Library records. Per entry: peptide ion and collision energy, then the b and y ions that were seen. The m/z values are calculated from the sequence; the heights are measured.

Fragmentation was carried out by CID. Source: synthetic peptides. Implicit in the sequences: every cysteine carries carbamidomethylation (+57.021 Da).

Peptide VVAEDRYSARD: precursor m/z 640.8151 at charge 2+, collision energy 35
199.144	4	b2
270.181	3	b3
290.146	3	y2
361.183	3	y3
384.193	94	y6²⁺
441.707	36	y7²⁺
448.215	6	y4
496.246	1	b9²⁺
506.228	1	y8²⁺
514.251	6	b5
541.747	11	y9²⁺
574.296	100	b10²⁺
591.281	12	y10²⁺
611.278	18	y5
670.352	7	b6
767.379	10	y6
833.415	3	b7
920.447	4	b8
991.484	7	b9

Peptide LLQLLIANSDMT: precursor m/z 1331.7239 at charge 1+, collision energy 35
453.165	1	y4
468.318	2	b4
567.208	1	y5
581.402	12	b5
694.486	31	b6
751.329	8	y7
765.523	22	b7
864.413	2	y8
879.566	13	b8
966.598	16	b9
977.497	3	y9
1081.625	39	b10
1105.556	7	y10
1212.666	100	b11
1218.640	2	y11

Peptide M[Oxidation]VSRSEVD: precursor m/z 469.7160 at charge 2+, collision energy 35
233.113	13	y2
247.111	5	b2
334.143	4	b3
346.664	2	y6²⁺
353.663	15	b6²⁺
362.156	4	y3
396.198	4	y7²⁺
403.197	100	b7²⁺
449.188	10	y4
577.276	2	b5
605.289	4	y5
692.321	21	y6
706.319	38	b6
805.387	12	b7

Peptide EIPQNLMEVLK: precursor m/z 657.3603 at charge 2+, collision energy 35
488.308	1	y4
536.297	100	y9²⁺
619.348	3	y5
846.475	2	y7
1071.587	7	y9

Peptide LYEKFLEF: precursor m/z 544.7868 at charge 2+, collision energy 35
166.086	15	y1
277.155	53	b2
295.129	7	y2
406.197	8	b3
406.713	2	y6²⁺
408.213	2	y3
462.247	17	b7²⁺
488.245	3	y7²⁺
534.292	3	b4
555.281	2	y4
681.361	4	b5
683.376	15	y5
794.445	35	b6
812.419	100	y6
923.487	67	b7
975.482	9	y7

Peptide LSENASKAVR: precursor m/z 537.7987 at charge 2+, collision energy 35
175.119	13	y1
201.123	6	b2
274.187	6	y2
280.679	1	y5²⁺
316.198	1	y6²⁺
330.166	7	b3
345.224	23	y3
373.219	25	y7²⁺
401.209	2	b8²⁺
437.741	48	y8²⁺
444.209	6	b4
450.743	2	b9²⁺
473.319	20	y4
481.257	100	y9²⁺
515.246	18	b5
560.352	45	y5
602.278	4	b6
631.389	26	y6
730.373	2	b7
745.432	34	y7
801.410	2	b8
874.474	14	y8
900.479	11	b9
961.506	5	y9

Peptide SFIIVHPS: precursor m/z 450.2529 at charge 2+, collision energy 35
203.103	7	y2
235.108	49	b2
333.203	16	y6²⁺
340.162	12	y3
348.192	41	b3
349.205	7	b6²⁺
406.737	2	y7²⁺
439.230	36	y4
461.276	16	b4
552.314	59	y5
560.344	9	b5
665.398	100	y6
697.403	10	b6

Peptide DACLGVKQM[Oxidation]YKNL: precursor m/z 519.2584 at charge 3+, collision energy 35
187.071	3	b2
246.145	1	y2
347.102	19	b3
406.702	2	y6²⁺
436.718	1	b8²⁺
460.186	11	b4
470.750	17	y7²⁺
510.236	8	b9²⁺
537.303	2	y4
548.795	100	y9²⁺
605.337	75	y10²⁺
616.276	5	b6
655.815	6	b11²⁺
684.339	2	y5
685.352	56	y11²⁺
712.837	15	b12²⁺
720.871	1	y12²⁺

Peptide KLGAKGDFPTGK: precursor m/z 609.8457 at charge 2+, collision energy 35
204.134	5	y2
242.186	5	b2
299.208	2	b3
305.182	5	y3
370.245	8	b4
402.235	18	y4
425.227	4	y8²⁺
457.758	1	b9²⁺
460.745	1	y9²⁺
489.256	25	y10²⁺
498.340	19	b5
508.282	3	b10²⁺
536.793	16	b11²⁺
545.798	100	y11²⁺
549.303	82	y5
555.361	3	b6
664.330	3	y6
670.388	70	b7
721.352	35	y7
817.457	22	b8
849.446	17	y8
914.509	3	b9
920.484	4	y9
977.505	37	y10
1015.557	10	b10
1072.579	10	b11
1090.589	17	y11

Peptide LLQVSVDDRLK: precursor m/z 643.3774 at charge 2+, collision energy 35
227.175	11	b2
260.197	3	y2
323.680	1	y5²⁺
355.234	39	b3
416.298	38	y3
454.302	14	b4
466.264	4	y8²⁺
513.783	5	b9²⁺
530.293	58	y9²⁺
531.325	47	y4
541.334	7	b5
586.835	33	y10²⁺
646.352	2	y5
745.420	26	y6
755.430	8	b7
832.452	100	y7
870.457	9	b8
931.521	57	y8
1026.558	5	b9
1059.579	18	y9
1139.642	12	b10

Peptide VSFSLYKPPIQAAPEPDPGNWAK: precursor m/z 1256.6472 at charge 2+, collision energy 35
404.229	1	y3
534.292	2	b5
672.346	100	y6
697.356	4	b6
825.451	4	b7
844.426	2	y16²⁺
884.426	14	y8
908.473	5	y17²⁺
922.503	1	b8
990.005	2	y18²⁺
998.015	2	b19²⁺
1090.063	4	y20²⁺
1110.521	21	y10
1132.640	5	b10
1148.076	2	b21²⁺
1163.597	4	y21²⁺
1181.559	10	y11
1183.594	4	b22²⁺
1331.736	4	b12
1380.654	2	y13
1402.773	13	b13
1590.791	3	y15
1628.868	14	b15
1687.844	72	y16
1815.939	5	y17
1840.948	81	b17
1979.002	2	y18

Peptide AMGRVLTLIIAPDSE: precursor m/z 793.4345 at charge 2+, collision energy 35
447.172	61	y4
518.209	65	y5
534.834	2	b10²⁺
570.352	2	b11²⁺
618.878	1	b12²⁺
628.360	7	b6
631.293	21	y6
663.885	3	y12²⁺
676.392	2	b13²⁺
692.396	2	y13²⁺
719.908	20	b14²⁺
729.408	5	b7
744.377	18	y7
757.916	2	y14²⁺
842.492	25	b8
857.461	4	y8
955.576	37	b9
958.509	5	y9
1068.660	100	b10
1071.593	2	y10
1139.697	95	b11

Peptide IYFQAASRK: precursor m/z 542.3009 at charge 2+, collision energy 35
277.155	33	b2
303.214	4	y2
330.693	4	y6²⁺
390.246	13	y3
404.227	100	y7²⁺
424.223	10	b3
461.283	36	y4
469.248	7	b8²⁺
485.759	73	y8²⁺
532.320	89	y5
552.282	2	b4
623.319	7	b5
660.379	42	y6
694.356	3	b6
807.447	74	y7
937.489	15	b8
970.510	4	y8